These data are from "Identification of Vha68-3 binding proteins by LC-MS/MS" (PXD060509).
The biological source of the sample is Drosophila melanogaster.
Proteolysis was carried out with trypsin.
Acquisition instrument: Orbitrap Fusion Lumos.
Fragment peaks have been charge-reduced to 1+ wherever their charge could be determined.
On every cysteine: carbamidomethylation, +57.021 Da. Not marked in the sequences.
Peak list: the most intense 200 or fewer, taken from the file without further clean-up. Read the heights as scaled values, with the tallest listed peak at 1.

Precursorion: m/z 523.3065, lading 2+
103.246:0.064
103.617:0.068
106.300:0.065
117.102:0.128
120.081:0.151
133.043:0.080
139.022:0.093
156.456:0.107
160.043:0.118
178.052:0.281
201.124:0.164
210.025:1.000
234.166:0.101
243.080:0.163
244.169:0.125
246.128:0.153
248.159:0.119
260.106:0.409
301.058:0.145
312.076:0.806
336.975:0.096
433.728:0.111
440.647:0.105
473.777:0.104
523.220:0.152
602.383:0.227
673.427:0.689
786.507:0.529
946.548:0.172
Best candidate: VCLAAGLITK
ID confidence: secure
PTMs: only the fixed ones
Molecular formula: C46H84N12O13S
Precursor error: -1.6 ppm
Cleavages seen: 5 of 9
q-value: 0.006
Protein match: Isoleucine--tRNA ligase, cytoplasmic (IleRS, Q8MSW0)
Observed mass: 1044.598 Da
Residues whose order the peaks leave open: A5-I8, T9-K10
Ions assigned:
- y7, 673.427
- y8, 786.507
- b2, 260.106
- y6, 602.383
- y9, 946.548
- y2, 248.159
- y9^2, 473.777
- Imm-C(cam), 133.043